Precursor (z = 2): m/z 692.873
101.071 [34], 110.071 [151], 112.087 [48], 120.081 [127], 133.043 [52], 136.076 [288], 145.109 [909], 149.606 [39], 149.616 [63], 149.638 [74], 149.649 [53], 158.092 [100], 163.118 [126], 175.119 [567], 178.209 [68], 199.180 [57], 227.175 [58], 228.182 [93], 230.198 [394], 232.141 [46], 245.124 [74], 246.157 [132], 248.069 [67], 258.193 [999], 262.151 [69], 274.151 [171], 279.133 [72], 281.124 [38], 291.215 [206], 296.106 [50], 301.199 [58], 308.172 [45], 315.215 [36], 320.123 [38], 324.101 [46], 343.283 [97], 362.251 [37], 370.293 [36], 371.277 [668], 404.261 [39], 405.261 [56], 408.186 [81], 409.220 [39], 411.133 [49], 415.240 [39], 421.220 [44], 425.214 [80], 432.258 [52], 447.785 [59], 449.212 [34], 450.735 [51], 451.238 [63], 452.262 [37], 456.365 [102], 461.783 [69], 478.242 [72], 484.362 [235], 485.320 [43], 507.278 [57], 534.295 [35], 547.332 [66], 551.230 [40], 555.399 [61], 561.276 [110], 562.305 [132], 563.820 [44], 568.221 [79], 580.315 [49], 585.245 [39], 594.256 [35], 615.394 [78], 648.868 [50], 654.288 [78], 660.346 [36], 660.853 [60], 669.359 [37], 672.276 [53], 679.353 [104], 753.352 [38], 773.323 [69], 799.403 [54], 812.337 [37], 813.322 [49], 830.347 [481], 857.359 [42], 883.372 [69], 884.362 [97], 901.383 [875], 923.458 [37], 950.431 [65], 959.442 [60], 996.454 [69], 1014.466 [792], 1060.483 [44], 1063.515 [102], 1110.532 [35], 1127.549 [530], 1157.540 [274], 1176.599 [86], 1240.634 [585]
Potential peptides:
* (+144.10)-LIIAGTSC(+57.02)YSR	99%
Modified residues: an iTRAQ 4-plex tag on the N-terminus and carbamidomethylation on C8; Theoretical neutral mass: 1383.7302 Da; Intensity explained: 64%; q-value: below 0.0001; Stretches of unproven order: none
Peak identities: imm. R-NH3 112.087; imm. C(cam) 133.043; imm. Y 136.076; intact tag 145.109; y1-NH3 158.092; y1 175.119; internal II-CO 199.180; internal II 227.175; a1 230.198; y2-NH3 245.124; internal SC(+57.02) 248.069; b1 258.193; y2 262.151; internal C(+57.02)Y-CO 296.106; internal C(+57.02)Y 324.101; a2 343.283; b2 371.277; y3-NH3 408.186; internal SC(+57.02)Y 411.133; y3 425.214; a3 456.365; b3 484.362; b4 555.399; y4-NH3 568.221; y4 585.245; y5 672.276; y6 773.323; y7-H2O 812.337; y7-NH3 813.322; y7 830.347; y8-H2O 883.372; y8-NH3 884.362; y8 901.383; y9-H2O 996.454; y9 1014.466; y10-NH3 1110.532; y10 1127.549

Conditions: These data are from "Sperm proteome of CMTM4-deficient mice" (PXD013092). In terms of species, the sample is from Mus musculus. Recorded for this sample: material: sperm; itraq mix: Cmtm4 knockout and wild type. Protease for the digest: trypsin. Acquisition instrument: Q Exactive.